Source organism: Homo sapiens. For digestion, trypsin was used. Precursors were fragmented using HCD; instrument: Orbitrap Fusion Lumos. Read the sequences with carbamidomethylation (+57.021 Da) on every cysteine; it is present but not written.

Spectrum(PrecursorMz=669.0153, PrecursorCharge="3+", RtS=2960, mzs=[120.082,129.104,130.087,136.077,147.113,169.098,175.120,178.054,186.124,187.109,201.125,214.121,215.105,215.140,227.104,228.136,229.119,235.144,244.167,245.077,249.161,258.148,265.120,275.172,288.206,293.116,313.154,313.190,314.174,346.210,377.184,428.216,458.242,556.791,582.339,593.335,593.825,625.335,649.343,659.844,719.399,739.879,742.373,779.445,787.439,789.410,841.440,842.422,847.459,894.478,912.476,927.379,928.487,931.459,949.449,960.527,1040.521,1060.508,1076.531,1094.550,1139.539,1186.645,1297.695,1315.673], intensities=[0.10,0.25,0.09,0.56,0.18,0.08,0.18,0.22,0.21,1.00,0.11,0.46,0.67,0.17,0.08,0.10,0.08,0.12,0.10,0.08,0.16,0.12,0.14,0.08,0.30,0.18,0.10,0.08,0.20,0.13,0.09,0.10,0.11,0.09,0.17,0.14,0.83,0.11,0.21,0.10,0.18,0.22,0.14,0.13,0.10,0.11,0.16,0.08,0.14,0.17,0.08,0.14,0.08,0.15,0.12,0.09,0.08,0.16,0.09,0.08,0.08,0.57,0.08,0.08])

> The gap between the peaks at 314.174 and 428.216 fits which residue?
The interval measures 114.042 and matches asparagine (N), residue mass 114.043.

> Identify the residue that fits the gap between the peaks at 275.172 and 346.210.
The separation is 71.038, consistent with alanine (A) at residue mass 71.037.

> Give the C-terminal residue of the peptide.
K, that is, lysine.

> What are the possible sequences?
DVVNVYEPQ[Deamidated]LQHHVAQK
Reliability: 95%
Competing matches: none

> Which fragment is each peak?
m/z 129.104: y1-18
m/z 130.087: y1-17
m/z 136.077: Y immonium
m/z 147.113: y1
m/z 186.124: internal VN-28
m/z 187.109: a2
m/z 214.121: internal VN
m/z 215.105: b2
m/z 227.104: internal EP
m/z 258.148: y2-17
m/z 265.120: internal YE-28
m/z 275.172: y2
m/z 293.116: internal YE
m/z 313.190: internal VVN
m/z 314.174: b3
m/z 346.210: y3
m/z 377.184: internal NVY
m/z 428.216: b4
m/z 582.339: y5
m/z 593.825: y10(2+)
m/z 649.343: y11-18(2+)
m/z 719.399: y6
m/z 739.879: y12(2+)
m/z 742.373: internal PQ[Deamidated]LQHH
m/z 789.410: y13(2+)
m/z 847.459: y7
m/z 1186.645: y10
m/z 1315.673: y11

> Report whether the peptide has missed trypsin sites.
Count: 0.